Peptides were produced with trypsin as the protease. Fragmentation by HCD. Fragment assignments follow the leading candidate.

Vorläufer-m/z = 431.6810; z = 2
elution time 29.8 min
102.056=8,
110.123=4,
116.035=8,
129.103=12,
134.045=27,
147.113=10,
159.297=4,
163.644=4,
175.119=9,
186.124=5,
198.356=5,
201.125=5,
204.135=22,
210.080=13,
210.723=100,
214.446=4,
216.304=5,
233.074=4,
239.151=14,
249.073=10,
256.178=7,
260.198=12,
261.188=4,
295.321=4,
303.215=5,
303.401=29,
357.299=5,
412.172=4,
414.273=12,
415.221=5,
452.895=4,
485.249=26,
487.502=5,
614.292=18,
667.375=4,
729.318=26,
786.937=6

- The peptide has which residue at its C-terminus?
  Aspartate (D).

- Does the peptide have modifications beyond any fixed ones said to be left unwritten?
  No, there is none to report.

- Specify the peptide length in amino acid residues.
  The peptide is 7 residues long.

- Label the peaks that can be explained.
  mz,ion
102.06,imm E
116.04,y1-H2O
134.05,y1
239.15,b2-NH3
249.07,y2
256.18,b2
485.25,b4
614.29,b5
729.32,b6

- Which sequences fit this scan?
  VRNDEDD
P(correct): 95%

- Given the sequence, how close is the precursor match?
  Calc. m/z 431.6805, error +1.2 ppm.

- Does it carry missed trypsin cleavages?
  Number missed: 1, directly after R2.

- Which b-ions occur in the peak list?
  b2, b4, b5 and b6.